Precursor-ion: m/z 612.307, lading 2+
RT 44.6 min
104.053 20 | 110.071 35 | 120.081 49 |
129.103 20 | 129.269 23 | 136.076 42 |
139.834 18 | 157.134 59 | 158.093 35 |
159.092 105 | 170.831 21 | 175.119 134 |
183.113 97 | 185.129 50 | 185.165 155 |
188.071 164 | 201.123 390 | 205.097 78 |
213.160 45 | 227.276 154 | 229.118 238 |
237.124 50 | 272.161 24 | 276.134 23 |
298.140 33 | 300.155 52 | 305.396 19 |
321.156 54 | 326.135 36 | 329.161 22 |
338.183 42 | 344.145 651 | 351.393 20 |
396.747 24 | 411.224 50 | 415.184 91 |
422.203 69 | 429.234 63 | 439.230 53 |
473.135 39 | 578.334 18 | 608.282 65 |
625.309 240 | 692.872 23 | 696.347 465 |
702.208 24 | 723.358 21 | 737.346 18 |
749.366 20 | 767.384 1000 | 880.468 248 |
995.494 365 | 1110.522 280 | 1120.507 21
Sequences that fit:
- LDDIAAWTYR (confident, 99%)
PTMs: none
Explained intensity: 78%
Bond coverage: 9 of 9
Observed mass: 1222.599 Da
Matched peaks: 767.384 [y6]; 344.145 [b3]; 696.347 [y5]; 201.123 [a2]; 995.494 [y8]; 1110.522 [y9]; 880.468 [y7]; 625.309 [y4]; 229.118 [b2]; 175.119 [y1]; 159.092 [immonium W]; 415.184 [int(DDIA)]; 422.203 [y3-NH3]; 608.282 [y4-NH3]; 157.134 [int(IA-CO)]; 321.156 [y2-NH3]; 439.230 [y3]; 300.155 [int(DIA)]; 185.129 [int(IA)]; 338.183 [y2]; 136.076 [immonium Y]; 326.135 [b3-H2O]; 158.093 [y1-NH3]; 329.161 [int(AAW)]; 749.366 [y6-H2O]

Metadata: Cleavage enzyme: trypsin. The technique used to fragment the peptides was HCD.